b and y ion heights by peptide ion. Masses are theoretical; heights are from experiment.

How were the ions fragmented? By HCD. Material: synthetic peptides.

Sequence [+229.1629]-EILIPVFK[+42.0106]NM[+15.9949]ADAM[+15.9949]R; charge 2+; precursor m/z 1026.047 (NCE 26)
[175.119,2] <y1>
[359.213,15] <b1>
[393.191,14] <y3>
[472.297,20] <b2>
[508.218,1] <y4>
[585.381,50] <b3>
[677.318,2] <y11^2>
[698.465,100] <b4>
[840.334,2] <y7>
[894.586,4] <b6>
[1157.508,2] <y9>
[1211.760,2] <b8>
[1353.629,23] <y11>
[1466.713,2] <y12>
[1579.797,2] <y13>
[1658.902,2] <b12>

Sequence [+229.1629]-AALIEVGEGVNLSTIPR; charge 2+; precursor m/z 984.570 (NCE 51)
[175.119,26] <y1>
[272.172,23] <y2>
[301.207,92] <b1>
[372.244,100] <b2>
[385.256,4] <y3>
[485.328,64] <b3>
[573.336,2] <y5>
[598.413,26] <b4>
[686.420,1] <y6>
[727.455,35] <b5>
[826.524,6] <b6>
[883.545,4] <b7>
[956.552,2] <y9>
[1012.588,2] <b8>
[1069.609,2] <b9>

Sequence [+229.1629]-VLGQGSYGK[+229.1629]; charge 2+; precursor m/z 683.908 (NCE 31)
[329.239,22] <b1>
[376.276,2] <y1>
[433.297,7] <y2>
[442.323,16] <b2>
[499.344,5] <b3>
[596.361,4] <y3>
[627.403,9] <b4>
[683.393,100] <y4>
[740.414,13] <y5>
[771.456,2] <b6>
[868.473,5] <y6>
[925.494,18] <y7>
[934.520,4] <b7>
[991.541,2] <b8>
[1038.578,27] <y8>

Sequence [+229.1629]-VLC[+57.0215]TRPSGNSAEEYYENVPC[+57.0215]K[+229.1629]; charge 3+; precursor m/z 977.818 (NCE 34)
[317.183,14] <y3^2>
[329.239,10] <b1>
[376.276,15] <y1>
[430.255,3] <b5^2>
[442.323,3] <b2>
[536.306,8] <y2>
[602.353,2] <b3>
[607.829,2] <b9^2>
[633.359,100] <y3>
[651.345,3] <b10^2>
[686.864,2] <b11^2>
[703.401,1] <b4>
[732.428,9] <y4>
[751.385,14] <b12^2>
[815.906,27] <b13^2>
[846.471,9] <y5>
[859.502,2] <b5>
[897.438,21] <b14^2>
[975.513,8] <y6>
[978.970,11] <b15^2>
[1043.491,23] <b16^2>
[1100.513,42] <b17^2>
[1138.576,5] <y7>
[1150.047,17] <b18^2>
[1245.565,2] <y19^2>
[1301.640,2] <y8>
[1302.107,3] <y20^2>
[1630.806,2] <b13>

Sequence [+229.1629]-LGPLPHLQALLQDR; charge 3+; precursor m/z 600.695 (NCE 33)
[175.119,20] <y1>
[290.146,2] <y2>
[343.254,4] <b1>
[400.276,13] <b2>
[418.204,5] <y3>
[422.766,100] <b6^2>
[478.780,2] <y8^2>
[479.308,22] <b7^2>
[497.328,2] <b3>
[531.289,9] <y4>
[543.337,26] <b8^2>
[547.309,5] <y9^2>
[578.856,22] <b9^2>
[595.836,18] <y10^2>
[610.413,68] <b4>
[635.398,7] <b10^2>
[644.373,10] <y5>
[691.940,2] <b11^2>
[707.465,3] <b5>
[715.410,17] <y6>
[729.415,2] <y13^2>
[813.482,3] <b13^2>
[843.468,23] <y7>
[956.552,16] <y8>
[1093.611,4] <y9>
[1190.664,1] <y10>

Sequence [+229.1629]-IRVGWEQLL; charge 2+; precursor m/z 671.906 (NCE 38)
[132.102,7] <y1>
[245.186,10] <y2>
[328.226,2] <b4^2>
[343.254,5] <b1>
[421.266,5] <b5^2>
[485.787,49] <b6^2>
[499.355,4] <b2>
[549.817,100] <b7^2>
[606.359,31] <b8^2>
[655.445,2] <b4>
[841.525,3] <b5>
[970.567,15] <b6>
[1000.557,3] <y8>
[1098.626,14] <b7>
[1211.710,2] <b8>

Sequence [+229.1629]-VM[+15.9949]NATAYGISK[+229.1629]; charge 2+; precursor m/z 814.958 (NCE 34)
[329.239,100] <b1>
[376.276,59] <y1>
[463.308,86] <y2>
[476.274,16] <b2>
[576.392,11] <y3>
[590.317,14] <b3>
[633.413,72] <y4>
[661.354,12] <b4>
[762.402,16] <b5>
[796.477,65] <y5>
[833.439,19] <b6>
[867.514,47] <y6>
[968.561,33] <y7>
[996.502,10] <b7>
[1039.599,19] <y8>
[1053.524,8] <b8>
[1153.641,20] <y9>
[1166.608,10] <b9>
[1253.640,11] <b10>
[1300.677,6] <y10>

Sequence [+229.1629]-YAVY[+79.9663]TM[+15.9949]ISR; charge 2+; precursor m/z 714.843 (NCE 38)
[175.119,99] <y1>
[262.151,62] <y2>
[375.235,35] <y3>
[393.234,100] <b1>
[464.271,95] <b2>
[563.339,85] <b3>
[806.369,40] <b4>
[907.416,42] <b5>
[1036.453,14] <y8>
[1054.452,18] <b6>

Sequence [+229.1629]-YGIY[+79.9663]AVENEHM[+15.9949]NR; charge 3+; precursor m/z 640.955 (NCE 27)
[175.119,49] <y1>
[287.132,52] <y4^2>
[289.162,11] <y2>
[408.674,66] <y6^2>
[436.197,47] <y3>
[473.196,100] <y7^2>
[522.730,21] <y8^2>
[563.339,24] <b3>
[573.256,45] <y4>
[702.299,26] <y5>
[743.334,40] <b10^2>
[806.369,54] <b4>
[816.342,39] <y6>
[877.406,90] <b5>
[945.384,41] <y7>
[976.474,63] <b6>
[1105.517,29] <b7>

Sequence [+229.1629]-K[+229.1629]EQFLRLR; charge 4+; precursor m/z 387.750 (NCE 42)
[175.119,100] <y1>
[222.656,3] <y3^2>
[279.198,3] <y4^2>
[288.203,51] <y2>
[294.218,34] <b1^2>
[352.732,6] <y5^2>
[358.739,77] <b2^2>
[416.761,14] <y6^2>
[420.932,3] <b6^3>
[422.768,55] <b3^2>
[444.304,4] <y3>
[481.283,9] <y7^2>
[496.302,8] <b4^2>
[552.845,5] <b5^2>
[557.388,3] <y4>
[687.437,27] <b7^2>
[704.457,4] <y5>
[832.515,2] <y6>

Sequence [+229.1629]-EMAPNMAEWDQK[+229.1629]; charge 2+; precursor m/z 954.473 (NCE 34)
[359.213,60] <b1>
[376.276,37] <y1>
[490.253,77] <b2>
[504.334,97] <y2>
[561.290,100] <b3>
[619.361,23] <y3>
[658.343,4] <b4>
[674.332,4] <y9^2>
[772.386,16] <b5>
[805.441,30] <y4>
[903.427,18] <b6>
[934.483,16] <y5>
[974.464,12] <b7>
[1005.520,13] <y6>
[1103.506,16] <b8>
[1136.561,6] <y7>
[1250.604,5] <y8>
[1289.586,3] <b9>
[1347.656,36] <y9>
[1404.613,15] <b10>
[1418.694,8] <y10>
[1549.734,8] <y11>